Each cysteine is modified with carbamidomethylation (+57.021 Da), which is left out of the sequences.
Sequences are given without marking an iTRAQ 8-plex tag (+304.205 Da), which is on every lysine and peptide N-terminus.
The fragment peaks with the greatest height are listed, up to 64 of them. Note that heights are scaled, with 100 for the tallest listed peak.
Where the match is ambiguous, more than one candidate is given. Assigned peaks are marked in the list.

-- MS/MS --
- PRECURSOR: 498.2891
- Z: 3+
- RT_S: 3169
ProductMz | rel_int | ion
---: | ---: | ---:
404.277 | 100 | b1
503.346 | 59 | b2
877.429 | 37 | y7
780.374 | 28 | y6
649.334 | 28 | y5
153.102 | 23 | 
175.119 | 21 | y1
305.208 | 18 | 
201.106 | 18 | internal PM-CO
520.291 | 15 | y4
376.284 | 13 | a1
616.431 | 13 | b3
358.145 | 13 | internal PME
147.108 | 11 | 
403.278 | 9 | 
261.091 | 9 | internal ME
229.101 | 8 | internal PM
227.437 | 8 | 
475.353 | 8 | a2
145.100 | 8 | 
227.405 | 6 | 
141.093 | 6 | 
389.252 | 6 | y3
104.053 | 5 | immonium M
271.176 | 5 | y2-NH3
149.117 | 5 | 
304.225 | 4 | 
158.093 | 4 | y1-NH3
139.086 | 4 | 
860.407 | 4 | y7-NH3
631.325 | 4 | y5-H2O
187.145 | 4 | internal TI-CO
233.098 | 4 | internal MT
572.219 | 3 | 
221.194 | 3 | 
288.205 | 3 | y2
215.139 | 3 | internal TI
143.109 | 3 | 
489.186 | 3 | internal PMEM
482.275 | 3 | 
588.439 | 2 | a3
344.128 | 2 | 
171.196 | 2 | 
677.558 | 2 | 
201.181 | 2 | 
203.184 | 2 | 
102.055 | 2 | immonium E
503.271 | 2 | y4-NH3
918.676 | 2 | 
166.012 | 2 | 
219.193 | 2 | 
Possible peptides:
* VVLPMEMTIR (99%)
Modified residues: only the fixed ones | Monoisotopic mass: 1491.8460 Da | Matched intensity: 76% | Bonds covered: 9 of 9 | Neutral mass: 1491.845 Da | Stretches of unproven order: none

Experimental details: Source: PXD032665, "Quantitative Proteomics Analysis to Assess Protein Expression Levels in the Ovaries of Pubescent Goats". The biological source of the sample is Capra hircus. Sample details: strain: Anhui white goat; material: ovary; itraq mix: prepubertal and pubertal ovaries. Proteolytic enzyme: trypsin. Acquisition instrument: Q Exactive HF.